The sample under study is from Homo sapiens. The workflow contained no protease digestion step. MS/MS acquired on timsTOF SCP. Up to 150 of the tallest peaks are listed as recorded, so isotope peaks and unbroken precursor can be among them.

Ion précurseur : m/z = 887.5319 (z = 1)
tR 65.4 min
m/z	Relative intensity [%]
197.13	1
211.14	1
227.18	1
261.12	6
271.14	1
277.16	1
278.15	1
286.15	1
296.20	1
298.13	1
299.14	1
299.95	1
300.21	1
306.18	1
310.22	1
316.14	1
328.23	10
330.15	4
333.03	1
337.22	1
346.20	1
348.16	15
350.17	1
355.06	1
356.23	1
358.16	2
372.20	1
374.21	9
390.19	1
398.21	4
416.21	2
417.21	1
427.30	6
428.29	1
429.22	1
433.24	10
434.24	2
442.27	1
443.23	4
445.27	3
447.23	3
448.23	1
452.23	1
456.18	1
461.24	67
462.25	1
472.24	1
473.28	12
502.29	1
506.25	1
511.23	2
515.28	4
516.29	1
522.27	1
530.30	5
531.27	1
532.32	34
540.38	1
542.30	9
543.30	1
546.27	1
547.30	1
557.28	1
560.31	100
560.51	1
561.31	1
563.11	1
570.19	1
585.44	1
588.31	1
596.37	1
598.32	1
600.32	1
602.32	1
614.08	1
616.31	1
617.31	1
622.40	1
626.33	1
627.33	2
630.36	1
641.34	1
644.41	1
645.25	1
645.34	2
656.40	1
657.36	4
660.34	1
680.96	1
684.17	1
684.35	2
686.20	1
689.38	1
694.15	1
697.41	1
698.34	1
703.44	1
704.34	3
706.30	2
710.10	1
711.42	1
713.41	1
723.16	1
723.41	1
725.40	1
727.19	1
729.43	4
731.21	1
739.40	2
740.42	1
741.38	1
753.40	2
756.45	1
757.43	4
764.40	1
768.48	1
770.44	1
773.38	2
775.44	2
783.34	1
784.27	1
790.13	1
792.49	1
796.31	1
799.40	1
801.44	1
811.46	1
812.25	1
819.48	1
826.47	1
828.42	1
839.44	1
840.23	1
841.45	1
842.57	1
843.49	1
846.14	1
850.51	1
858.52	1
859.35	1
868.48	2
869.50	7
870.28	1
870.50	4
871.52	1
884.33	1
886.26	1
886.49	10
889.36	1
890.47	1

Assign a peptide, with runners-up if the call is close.
SPYLVPVI
Assignment confidence: near certain, 99%

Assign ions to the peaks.
328.23 -> y_3, 427.30 -> y_4, 540.38 -> y_5, 703.44 -> y_6, 348.16 -> b_3, 461.24 -> b_4, 560.31 -> b_5, 657.36 -> b_6, 756.45 -> b_7, 310.22 -> y_3-H2O, 443.23 -> b_4-H2O, 542.30 -> b_5-H2O, 433.24 -> a_4, 532.32 -> a_5, 197.13 -> internal VP, 261.12 -> internal PY, 277.16 -> internal YL, 296.20 -> internal VPV, 374.21 -> internal PYL, 473.28 -> internal PYLV, 434.24 -> a_4 isotope, 462.25 -> b_4 isotope, 543.30 -> b_5-H2O isotope, 561.31 -> b_5 isotope

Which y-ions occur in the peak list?
y3, y4, y5 and y6.

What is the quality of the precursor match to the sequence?
By calculation the m/z is 887.5237, which means an error of +9.3 ppm.

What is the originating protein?
Filamin-B (FLNB, O75369), residues 2274 to 2281.